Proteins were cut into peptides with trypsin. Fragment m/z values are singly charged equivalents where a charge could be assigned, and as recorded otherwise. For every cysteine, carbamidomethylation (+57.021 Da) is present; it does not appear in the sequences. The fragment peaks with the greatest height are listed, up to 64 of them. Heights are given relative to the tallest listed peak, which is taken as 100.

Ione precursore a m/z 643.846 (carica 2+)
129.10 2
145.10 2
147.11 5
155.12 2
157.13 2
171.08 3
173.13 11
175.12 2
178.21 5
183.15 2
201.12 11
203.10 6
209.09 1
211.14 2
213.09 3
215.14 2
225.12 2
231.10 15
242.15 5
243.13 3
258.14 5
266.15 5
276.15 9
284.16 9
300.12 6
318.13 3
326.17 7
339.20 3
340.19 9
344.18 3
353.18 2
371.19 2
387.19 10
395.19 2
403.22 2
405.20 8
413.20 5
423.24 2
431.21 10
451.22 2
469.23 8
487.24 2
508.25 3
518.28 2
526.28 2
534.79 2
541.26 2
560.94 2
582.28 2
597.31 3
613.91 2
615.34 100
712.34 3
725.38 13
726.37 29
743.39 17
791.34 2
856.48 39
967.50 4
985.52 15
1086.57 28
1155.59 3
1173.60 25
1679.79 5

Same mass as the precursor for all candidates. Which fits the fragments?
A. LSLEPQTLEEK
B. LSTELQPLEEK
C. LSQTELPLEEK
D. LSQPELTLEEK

Best fit: B
b and y ions matched to peaks: 8 for A, 12 for B, 8 for C and 7 for D.

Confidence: very strong, 99%
Labelled peaks: 147.11 [y1], 276.15 [y2], 405.20 [y3], 518.28 [y4], 615.34 [y5], 743.39 [y6], 856.48 [y7], 985.52 [y8], 1086.57 [y9], 1173.60 [y10], 201.12 [b2], 431.21 [b4], 129.10 [y1-H2O], 258.14 [y2-H2O], 387.19 [y3-H2O], 725.38 [y6-H2O], 726.37 [y6-NH3], 967.50 [y8-H2O], 534.79 [y9-H2O(2+)], 1155.59 [y10-H2O], 284.16 [b3-H2O], 413.20 [b4-H2O], 526.28 [b5-H2O], 173.13 [a2], 403.22 [a4], 183.15 [internal PL-CO], 203.10 [internal TE-CO], 211.14 [internal PL], 213.09 [internal TE-H2O], 215.14 [internal EL-CO], 225.12 [internal EL-H2O], 231.10 [internal TE], 242.15 [internal LQ], 243.13 [internal EL], 300.12 [internal STE-H2O], 318.13 [internal STE], 326.17 [internal TEL-H2O], 339.20 [internal LQP], 340.19 [internal PLE], 344.18 [internal TEL], 353.18 [internal ELQ-H2O], 371.19 [internal ELQ], 469.23 [internal PLEE]